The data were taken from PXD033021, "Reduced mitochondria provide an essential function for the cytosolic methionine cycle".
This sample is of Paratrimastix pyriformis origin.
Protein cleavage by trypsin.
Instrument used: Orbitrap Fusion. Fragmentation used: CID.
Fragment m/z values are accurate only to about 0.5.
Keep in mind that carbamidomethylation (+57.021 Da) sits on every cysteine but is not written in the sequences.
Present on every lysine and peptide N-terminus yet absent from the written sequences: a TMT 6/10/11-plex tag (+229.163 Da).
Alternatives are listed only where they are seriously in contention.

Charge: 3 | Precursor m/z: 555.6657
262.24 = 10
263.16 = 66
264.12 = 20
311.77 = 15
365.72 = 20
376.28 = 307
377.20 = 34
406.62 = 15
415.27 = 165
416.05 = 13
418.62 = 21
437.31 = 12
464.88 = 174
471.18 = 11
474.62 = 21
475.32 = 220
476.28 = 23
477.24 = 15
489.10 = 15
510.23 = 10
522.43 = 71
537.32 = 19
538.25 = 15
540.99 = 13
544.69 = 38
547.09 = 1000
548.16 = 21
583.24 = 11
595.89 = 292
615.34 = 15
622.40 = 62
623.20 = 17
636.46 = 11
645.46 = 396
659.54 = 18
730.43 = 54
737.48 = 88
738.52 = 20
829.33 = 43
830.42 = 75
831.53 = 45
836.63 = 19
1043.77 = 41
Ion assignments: y1 +K 376.28; y2 +V 475.32; y3 +F 622.40; y4 +D 737.48; y5^2+ +V 418.62; b5 730.43; b6^2+ +V 415.27; b7^2+ +V 464.88; b8 +D 1043.77; b8^2+ 522.43; b10^2+ +FV 645.46; b9^2+ or y9-H2O^2+ 595.89; y1 isotope 377.20; y2 isotope 476.28; y3 isotope 623.20; y4 isotope 738.52
ID: LNAMAVVDFVK
Estimated confidence: confident
PTMs: only the fixed ones; Precursor error: +0.9 ppm; Share of listed intensity explained: 56%; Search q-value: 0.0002; Measured neutral mass: 1663.975 Da; Order taken from the database: L1-A5